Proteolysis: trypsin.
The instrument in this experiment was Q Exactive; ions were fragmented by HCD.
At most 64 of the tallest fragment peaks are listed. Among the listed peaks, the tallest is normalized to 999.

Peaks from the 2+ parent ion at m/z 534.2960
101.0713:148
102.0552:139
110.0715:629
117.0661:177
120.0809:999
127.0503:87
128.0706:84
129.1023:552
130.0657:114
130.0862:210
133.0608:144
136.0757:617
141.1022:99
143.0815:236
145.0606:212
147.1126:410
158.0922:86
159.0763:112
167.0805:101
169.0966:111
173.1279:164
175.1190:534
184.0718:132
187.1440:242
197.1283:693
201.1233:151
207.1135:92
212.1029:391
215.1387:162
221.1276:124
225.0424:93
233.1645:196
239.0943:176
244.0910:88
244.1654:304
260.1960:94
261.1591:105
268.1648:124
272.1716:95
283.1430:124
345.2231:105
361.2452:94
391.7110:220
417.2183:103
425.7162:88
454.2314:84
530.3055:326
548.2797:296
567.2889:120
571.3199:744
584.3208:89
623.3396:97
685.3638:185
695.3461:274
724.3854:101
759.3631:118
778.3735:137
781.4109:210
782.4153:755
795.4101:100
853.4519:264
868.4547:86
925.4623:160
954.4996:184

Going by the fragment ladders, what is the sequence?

The uncharged mass of the precursor at m/z 534.2960 (2+) is 1066.577 Da.

Take water plus a proton (19.018) as the start and read the y series from the C-terminus:
y1 175.1190: +156.1012 = R
y3 345.2231: +170.1041 = perhaps A + V, or G + L/I (order unknown)
y5 571.3199: +226.0968 = perhaps E + P (order unknown)
y6 685.3638: +114.0439 = N
y7 782.4153: +97.0515 = P
y8 853.4519: +71.0366 = A
y9 954.4996: +101.0477 = T
From the final y ion to the full peptide (MH+): 113.09 = L/I

So far the sequence reads LTAPN{226.0968}{170.1041}R, with masses in place of the unread parts. I and L are not distinguished.

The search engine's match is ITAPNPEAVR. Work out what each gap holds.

PE weighs 226.095, for the gap of 226.0968.
AV weighs 170.106, for the gap of 170.1041.
Total: 1066.577 Da calculated, 1066.577 Da from the precursor.

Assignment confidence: 99%
Fragment assignments: 102.0552 imm(E) | 158.0922 y_1-NH3 | 175.1190 y_1 | 187.1440 a_2 | 197.1283 b_2-H2O | 215.1387 b_2 | 268.1648 b_3-H2O | 345.2231 y_3 | 391.7110 y_7²⁺ | 571.3199 y_5 | 685.3638 y_6 | 782.4153 y_7 | 853.4519 y_8 | 954.4996 y_9